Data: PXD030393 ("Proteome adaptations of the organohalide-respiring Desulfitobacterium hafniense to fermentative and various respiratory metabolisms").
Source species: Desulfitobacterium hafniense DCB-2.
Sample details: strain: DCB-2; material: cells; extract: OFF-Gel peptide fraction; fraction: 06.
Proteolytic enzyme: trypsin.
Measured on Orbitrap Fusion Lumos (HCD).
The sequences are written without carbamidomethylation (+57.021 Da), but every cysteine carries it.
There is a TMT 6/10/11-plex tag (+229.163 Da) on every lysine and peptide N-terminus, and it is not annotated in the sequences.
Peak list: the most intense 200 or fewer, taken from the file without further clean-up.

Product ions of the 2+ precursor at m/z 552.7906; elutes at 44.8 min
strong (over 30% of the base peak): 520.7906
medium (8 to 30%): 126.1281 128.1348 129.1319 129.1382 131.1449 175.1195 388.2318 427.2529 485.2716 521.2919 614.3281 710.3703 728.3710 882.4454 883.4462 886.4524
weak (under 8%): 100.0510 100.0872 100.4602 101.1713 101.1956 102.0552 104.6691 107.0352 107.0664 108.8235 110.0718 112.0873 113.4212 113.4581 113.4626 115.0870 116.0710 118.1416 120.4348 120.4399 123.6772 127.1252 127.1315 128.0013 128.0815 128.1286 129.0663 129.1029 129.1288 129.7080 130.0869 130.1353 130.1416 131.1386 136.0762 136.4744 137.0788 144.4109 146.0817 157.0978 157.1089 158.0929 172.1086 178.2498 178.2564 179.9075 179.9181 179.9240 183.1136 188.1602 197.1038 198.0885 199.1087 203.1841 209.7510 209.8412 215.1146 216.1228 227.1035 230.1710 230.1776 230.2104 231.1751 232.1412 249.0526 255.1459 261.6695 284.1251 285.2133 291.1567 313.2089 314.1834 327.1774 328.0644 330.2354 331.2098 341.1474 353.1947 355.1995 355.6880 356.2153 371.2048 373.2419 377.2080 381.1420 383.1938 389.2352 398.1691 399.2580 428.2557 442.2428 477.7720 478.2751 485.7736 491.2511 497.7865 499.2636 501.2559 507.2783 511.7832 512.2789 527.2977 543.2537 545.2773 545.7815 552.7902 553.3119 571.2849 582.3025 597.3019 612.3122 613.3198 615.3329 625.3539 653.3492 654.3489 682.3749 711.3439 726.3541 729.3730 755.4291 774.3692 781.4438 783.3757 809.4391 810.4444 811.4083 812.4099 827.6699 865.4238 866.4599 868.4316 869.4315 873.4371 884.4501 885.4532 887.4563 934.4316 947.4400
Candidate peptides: {"M(ox)NPEGVGR": "99%"}
Mods: oxidation on M1
Formula: C42[13C]4H78N13[15N]O15S
Calculated mass: 1103.5596 Da
Mass error: +6.3 ppm
Bond coverage: 6 of 7
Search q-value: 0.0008
Protein: Formate dehydrogenase, alpha subunit (Dhaf_4271, B8FUK6)
Position in protein: 803-810
Taxon: Desulfitobacterium hafniense
Measured neutral mass: 1103.567 Da
Residues the ladder does not order: P3-E4
Ion assignments:
| m/z | ion |
|---|---|
| 102.0552 | E immonium |
| 112.0873 | R-NH3 immonium |
| 126.1281 | tag reporter |
| 127.1252 | tag reporter |
| 127.1315 | tag reporter |
| 128.1286 | tag reporter |
| 128.1348 | tag reporter |
| 129.1288 | tag reporter |
| 129.1319 | tag reporter |
| 129.1382 | tag reporter |
| 130.1353 | tag reporter |
| 130.1416 | tag reporter |
| 131.1386 | tag reporter |
| 131.1449 | tag reporter |
| 157.1089 | y1-H2O |
| 158.0929 | y1-NH3 |
| 175.1195 | y1 |
| 215.1146 | y2-NH3 |
| 230.1710 | whole tag |
| 231.1751 | whole tag M+1 |
| 232.1412 | y2 |
| 284.1251 | PEG internal |
| 314.1834 | y3-NH3 |
| 331.2098 | y3 |
| 341.1474 | NPE internal |
| 355.6880 | y7-H2O 2+ |
| 371.2048 | y4-NH3 |
| 377.2080 | b1 |
| 383.1938 | PEGV internal |
| 388.2318 | y4 |
| 389.2352 | y4 M+1 |
| 398.1691 | NPEG internal |
| 427.2529 | b2-CH4SO |
| 428.2557 | b2-CH4SO M+1 |
| 491.2511 | b2 |
| 499.2636 | y5-H2O |
| 520.7906 | parent-CH4SO 2+ |
| 521.2919 | parent-CH4SO 2+ M+1 |
| 552.7902 | parent 2+ |
| 597.3019 | y6-NH3 |
| 614.3281 | y6 |
| 615.3329 | y6 M+1 |
| 653.3492 | b4-CH4SO |
| 654.3489 | b4-CH4SO M+1 |
| 710.3703 | b5-CH4SO |
| 711.3439 | y7-NH3 |
| 728.3710 | y7 |
| 729.3730 | y7 M+1 |
| 774.3692 | b5 |
| 809.4391 | b6-CH4SO |
| 810.4444 | b6-CH4SO M+1 |
| 866.4599 | b7-CH4SO |
| 873.4371 | b6 |